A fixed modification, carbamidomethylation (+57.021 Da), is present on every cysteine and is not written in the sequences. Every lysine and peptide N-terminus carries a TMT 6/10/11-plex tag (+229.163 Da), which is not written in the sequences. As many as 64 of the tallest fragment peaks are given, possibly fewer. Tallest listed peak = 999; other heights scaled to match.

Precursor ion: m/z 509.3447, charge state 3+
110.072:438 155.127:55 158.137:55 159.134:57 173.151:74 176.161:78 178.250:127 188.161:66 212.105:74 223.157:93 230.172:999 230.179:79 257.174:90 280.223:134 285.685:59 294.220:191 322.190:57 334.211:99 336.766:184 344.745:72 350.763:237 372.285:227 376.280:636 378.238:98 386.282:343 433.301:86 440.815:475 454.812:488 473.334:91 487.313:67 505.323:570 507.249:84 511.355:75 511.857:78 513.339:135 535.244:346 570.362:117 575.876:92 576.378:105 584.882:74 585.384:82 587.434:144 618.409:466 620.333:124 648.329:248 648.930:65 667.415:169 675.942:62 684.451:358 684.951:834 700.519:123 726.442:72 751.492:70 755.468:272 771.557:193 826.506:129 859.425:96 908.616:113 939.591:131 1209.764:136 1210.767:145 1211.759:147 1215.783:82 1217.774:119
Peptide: KLAHIEK - very high, 99%
Calculated mass: 1524.9960 Da | Error: +10.6 ppm | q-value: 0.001 | Protein: endopeptidase La (Dhaf_4930, B8G0I8) | Order not shown by the fragments: none
Annotation: 110.072 (immonium H), 230.172 (tag ion), 294.220 (b1++), 322.190 (internal-LAH), 350.763 (b2++), 376.280 (y1), 378.238 (y4++), 386.282 (b3++), 454.812 (b4++), 487.313 (y2-H2O), 505.323 (y2), 511.355 (b5++), 511.857 (b5++ iso1), 575.876 (b6++), 576.378 (b6++ iso1), 587.434 (b1), 618.409 (y3), 700.519 (b2), 755.468 (y4), 771.557 (b3), 826.506 (y5), 908.616 (b4), 939.591 (y6)

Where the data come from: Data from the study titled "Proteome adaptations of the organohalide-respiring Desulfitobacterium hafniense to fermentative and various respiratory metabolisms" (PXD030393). The sample analysed here came from Desulfitobacterium hafniense DCB-2. Recorded for this sample: strain: DCB-2; material: cells; extract: OFF-Gel peptide fraction; fraction: 11. For digestion, trypsin was used. Note that the data were acquired on Orbitrap Fusion Lumos with HCD fragmentation.